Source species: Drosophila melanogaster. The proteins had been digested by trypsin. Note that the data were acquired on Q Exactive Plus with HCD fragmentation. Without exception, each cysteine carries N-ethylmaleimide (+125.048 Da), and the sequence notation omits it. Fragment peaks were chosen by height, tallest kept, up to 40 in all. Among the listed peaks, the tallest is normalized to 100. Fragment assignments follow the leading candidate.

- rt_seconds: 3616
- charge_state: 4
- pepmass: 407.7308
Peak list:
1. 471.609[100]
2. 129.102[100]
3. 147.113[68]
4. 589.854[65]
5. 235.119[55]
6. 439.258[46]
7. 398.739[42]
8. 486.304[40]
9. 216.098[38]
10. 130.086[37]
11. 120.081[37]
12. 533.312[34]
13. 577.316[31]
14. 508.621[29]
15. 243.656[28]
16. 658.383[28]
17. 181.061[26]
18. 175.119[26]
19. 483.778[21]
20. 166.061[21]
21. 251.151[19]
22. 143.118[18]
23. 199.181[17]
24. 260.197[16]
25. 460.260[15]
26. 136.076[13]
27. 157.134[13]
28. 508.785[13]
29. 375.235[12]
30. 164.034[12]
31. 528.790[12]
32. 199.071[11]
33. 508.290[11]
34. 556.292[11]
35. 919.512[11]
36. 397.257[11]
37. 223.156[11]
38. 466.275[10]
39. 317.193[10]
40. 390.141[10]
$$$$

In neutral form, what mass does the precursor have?
1626.894 Da, where the mass equals 4 times (m/z − 1.00728).

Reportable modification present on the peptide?
Nope.

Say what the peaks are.
147.113  y1
260.197  y2
397.257  y3
483.778  y8 2+
533.312  y9 2+
589.854  y10 2+
658.383  y11 2+
439.258  y11 3+
471.609  y12 3+
216.098  b2
129.102  y1-H2O
130.086  y1-NH3
199.071  b2-NH3
223.156  internal HL-CO
235.119  internal PH
251.151  internal HL

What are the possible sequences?
SQPHLVGIRQDHIK
ID confidence: 99%